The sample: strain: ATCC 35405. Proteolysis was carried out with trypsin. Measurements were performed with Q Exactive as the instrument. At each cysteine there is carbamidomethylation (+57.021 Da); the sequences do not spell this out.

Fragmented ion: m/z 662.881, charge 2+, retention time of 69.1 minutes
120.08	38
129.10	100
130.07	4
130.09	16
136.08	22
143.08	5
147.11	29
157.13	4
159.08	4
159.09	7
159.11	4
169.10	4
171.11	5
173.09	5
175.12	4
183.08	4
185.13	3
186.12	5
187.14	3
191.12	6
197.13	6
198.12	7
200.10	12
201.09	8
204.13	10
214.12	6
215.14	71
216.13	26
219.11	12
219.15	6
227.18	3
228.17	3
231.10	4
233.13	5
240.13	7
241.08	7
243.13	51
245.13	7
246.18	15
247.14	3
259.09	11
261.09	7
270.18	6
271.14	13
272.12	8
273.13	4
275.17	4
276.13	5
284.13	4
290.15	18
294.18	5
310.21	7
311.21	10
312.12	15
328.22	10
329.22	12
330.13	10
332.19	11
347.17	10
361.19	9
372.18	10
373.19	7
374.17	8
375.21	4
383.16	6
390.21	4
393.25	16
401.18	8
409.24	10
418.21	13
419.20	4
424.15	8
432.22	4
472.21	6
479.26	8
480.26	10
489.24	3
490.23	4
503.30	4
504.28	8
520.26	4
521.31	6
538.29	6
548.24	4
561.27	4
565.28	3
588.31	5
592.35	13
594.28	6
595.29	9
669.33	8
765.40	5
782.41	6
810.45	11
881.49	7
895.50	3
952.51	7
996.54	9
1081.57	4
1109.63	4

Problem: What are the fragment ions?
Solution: 147.11 -> y1 +K | 246.18 -> y2 +V | 409.24 -> y3 +Y | 538.29 -> y4 +E | 669.33 -> y5 +M | 782.41 -> y6 +L | 895.50 -> y7 +L | 996.54 -> y8 +T | 1109.63 -> y9 +I | 216.13 -> b2 +SK | 329.22 -> b3 +I | 129.10 -> y1-H2O | 130.09 -> y1-NH3 | 228.17 -> y2-H2O | 198.12 -> b2-H2O | 311.21 -> b3-H2O | 136.08 -> imm(Y)

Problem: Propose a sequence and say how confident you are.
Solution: SKITLLMEYVK (almost certain)